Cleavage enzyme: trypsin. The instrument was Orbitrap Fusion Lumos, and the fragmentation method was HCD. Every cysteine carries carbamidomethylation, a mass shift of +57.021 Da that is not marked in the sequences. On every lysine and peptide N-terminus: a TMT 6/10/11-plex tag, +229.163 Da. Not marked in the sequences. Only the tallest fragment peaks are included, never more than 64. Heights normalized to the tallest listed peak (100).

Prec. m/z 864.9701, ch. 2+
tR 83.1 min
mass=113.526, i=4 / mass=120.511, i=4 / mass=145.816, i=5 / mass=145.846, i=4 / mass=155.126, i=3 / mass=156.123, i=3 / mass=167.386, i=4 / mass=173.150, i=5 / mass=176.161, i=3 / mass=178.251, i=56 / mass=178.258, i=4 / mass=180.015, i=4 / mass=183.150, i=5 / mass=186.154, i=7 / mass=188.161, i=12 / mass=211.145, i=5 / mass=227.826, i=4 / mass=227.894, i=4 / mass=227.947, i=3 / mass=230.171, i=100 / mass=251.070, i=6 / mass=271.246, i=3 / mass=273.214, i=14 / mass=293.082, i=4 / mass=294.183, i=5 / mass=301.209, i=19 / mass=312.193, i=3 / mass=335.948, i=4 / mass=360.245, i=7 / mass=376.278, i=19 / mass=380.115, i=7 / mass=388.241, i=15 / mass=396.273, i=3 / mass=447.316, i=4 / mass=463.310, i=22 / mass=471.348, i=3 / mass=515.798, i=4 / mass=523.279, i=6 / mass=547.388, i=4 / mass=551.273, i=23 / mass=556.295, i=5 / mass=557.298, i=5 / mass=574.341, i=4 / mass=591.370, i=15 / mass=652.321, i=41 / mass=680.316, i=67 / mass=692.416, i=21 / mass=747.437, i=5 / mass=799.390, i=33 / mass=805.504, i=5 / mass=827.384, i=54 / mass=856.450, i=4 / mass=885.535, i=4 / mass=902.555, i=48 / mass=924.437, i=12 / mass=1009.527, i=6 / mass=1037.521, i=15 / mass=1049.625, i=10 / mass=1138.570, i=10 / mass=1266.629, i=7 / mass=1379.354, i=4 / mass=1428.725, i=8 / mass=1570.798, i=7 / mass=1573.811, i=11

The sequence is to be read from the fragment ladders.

The neutral mass calculated from the precursor m/z 864.9701 and charge 2+ is 1727.926 Da.

y ladder, read from the C-terminal end, beginning with water plus a proton (19.018):
y1 376.278: +357.260 = K(+229.16)
y2 463.310: +87.032 = S
y3 591.370: +128.060 = Q
y4 692.416: +101.046 = T
y5 805.504: +113.088 = L/I
y6 902.555: +97.051 = P
y7 1049.625: +147.070 = F
y? 1428.725: +379.100 = a stretch of undetermined residues
Beyond the last y ion, up to the whole peptide (MH+): 300.21 = A with the terminal +229.16

The b ladder begins at 1.007 (a proton) and is read from the N-terminus:
b1 301.209: +300.202 = A with the terminal +229.16
b2 388.241: +87.032 = S
b3 551.273: +163.032 = M(+31.99)
b4 680.316: +129.043 = E
b5 827.384: +147.068 = F
b6 924.437: +97.053 = P
b7 1037.521: +113.084 = L/I
b8 1138.570: +101.049 = T
b9 1266.629: +128.059 = Q
From the last b ion to the whole peptide (MH+, less water): 444.29 = tentatively K(+229.16) + S, order unknown

The match is the peptide ASM(+31.99)EFPLTQSK. Its calculated mass is 1727.917 Da. Telling L from I takes more than these masses.

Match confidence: 90%
Peak labels: internal PL-CO 183.150 | internal PL 211.145 | intact tag 230.171 | internal SM(+31.99) 251.070 | a1 273.214 | internal M(+31.99)E 293.082 | internal PLT-H2O 294.183 | b1 301.209 | internal PLT 312.193 | a2 360.245 | y1 376.278 | internal SM(+31.99)E 380.115 | b2 388.241 | y2 463.310 | a3 523.279 | b3 551.273 | y3-NH3 574.341 | y3 591.370 | a4 652.321 | b4 680.316 | y4 692.416 | a5 799.390 | y5 805.504 | b5 827.384 | parent-NH3++ 856.450 | y6-NH3 885.535 | y6 902.555 | b6 924.437 | a7 1009.527 | b7 1037.521 | y7 1049.625 | b8 1138.570 | b9 1266.629 | y10 1428.725